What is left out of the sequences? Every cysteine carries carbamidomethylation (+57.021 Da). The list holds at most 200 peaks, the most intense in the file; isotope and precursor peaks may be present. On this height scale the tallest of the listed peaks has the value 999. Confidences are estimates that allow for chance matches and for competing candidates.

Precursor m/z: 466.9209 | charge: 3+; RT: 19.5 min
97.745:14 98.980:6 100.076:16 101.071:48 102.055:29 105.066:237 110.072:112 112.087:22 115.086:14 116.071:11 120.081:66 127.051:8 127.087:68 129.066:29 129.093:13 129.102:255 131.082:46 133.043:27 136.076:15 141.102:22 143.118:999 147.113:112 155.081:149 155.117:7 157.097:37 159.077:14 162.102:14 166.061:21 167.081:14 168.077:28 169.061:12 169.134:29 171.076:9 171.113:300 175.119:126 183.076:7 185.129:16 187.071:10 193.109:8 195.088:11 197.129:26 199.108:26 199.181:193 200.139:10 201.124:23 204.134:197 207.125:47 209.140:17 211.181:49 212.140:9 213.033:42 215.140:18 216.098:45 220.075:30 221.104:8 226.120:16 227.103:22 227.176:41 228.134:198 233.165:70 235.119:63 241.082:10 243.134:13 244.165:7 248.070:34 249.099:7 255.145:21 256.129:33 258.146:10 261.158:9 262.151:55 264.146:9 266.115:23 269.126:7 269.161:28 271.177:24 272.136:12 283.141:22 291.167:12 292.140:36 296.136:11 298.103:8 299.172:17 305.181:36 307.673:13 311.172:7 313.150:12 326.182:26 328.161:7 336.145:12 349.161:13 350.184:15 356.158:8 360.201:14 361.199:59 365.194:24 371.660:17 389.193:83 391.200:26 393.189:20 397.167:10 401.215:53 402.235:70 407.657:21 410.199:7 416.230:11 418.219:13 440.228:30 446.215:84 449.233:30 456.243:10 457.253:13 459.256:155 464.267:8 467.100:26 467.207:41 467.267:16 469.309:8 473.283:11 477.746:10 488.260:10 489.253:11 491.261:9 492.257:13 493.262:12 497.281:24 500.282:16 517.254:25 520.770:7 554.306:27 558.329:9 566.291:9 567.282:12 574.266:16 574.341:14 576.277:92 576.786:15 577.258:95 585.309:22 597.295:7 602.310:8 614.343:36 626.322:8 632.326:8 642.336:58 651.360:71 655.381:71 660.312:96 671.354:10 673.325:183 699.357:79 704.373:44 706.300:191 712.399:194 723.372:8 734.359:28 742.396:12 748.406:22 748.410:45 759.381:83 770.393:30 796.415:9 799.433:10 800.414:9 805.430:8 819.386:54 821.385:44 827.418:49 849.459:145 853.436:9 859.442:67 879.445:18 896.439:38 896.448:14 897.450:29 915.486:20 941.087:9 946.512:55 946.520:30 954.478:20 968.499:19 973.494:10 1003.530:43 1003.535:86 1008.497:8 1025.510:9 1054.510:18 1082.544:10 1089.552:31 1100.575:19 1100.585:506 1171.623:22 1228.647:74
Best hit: AVGAPGPHGPVGPTGK
Match confidence: 99%
PTMs: none
Formula: C62H99N19O18
Theoretical neutral mass: 1397.7415 Da
Bonds covered: 14 of 15
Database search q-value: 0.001
Species: Canis lupus
Measured neutral mass: 1397.741 Da
Order not shown by the fragments: A1-V2
Ion assignments:
mz,ion
101.071,int GA-CO
110.072,H immonium
127.087,int PG-CO
129.066,int GA
129.102,y1-H2O
131.082,int TG-CO
143.118,a2
147.113,y1
155.081,int PG
157.097,int VG
159.077,int TG
169.134,int PV-CO
171.113,b2
193.109,y4-NH3 2+
195.088,int HG
197.129,int PV
199.108,int PT
200.139,a3
204.134,y2
207.125,int PH-CO
226.120,int GAP
228.134,b3
235.119,int PH
256.129,int GPT
271.177,a4
283.141,int GAPG
292.140,int GPH
299.172,b4
305.181,y3
311.172,int GPVG
313.150,int GPTG
349.161,int GPHG
389.193,int PGPH
402.235,y4
416.230,y9-H2O 2+
446.215,int PGPHG
459.256,y5
488.260,int PHGPV
558.329,y6
655.381,y7
712.399,y8
849.459,y9
946.512,y10
1003.530,y11
1100.585,y12
1171.623,y13
1228.647,y14

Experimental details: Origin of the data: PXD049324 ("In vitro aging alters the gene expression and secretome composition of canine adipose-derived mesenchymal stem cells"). Organism(s): Canis lupus familiaris. The sample: strain: adipose-derived mesenchymal stem cells; material: secretome (conditioned culture medium); health: healthy donor; medium: serum-free DMEM low glucose, 48 h; extract: TCA/deoxycholate protein precipitation, trypsin digest. enzyme=trypsin. The instrument used was Q Exactive Plus.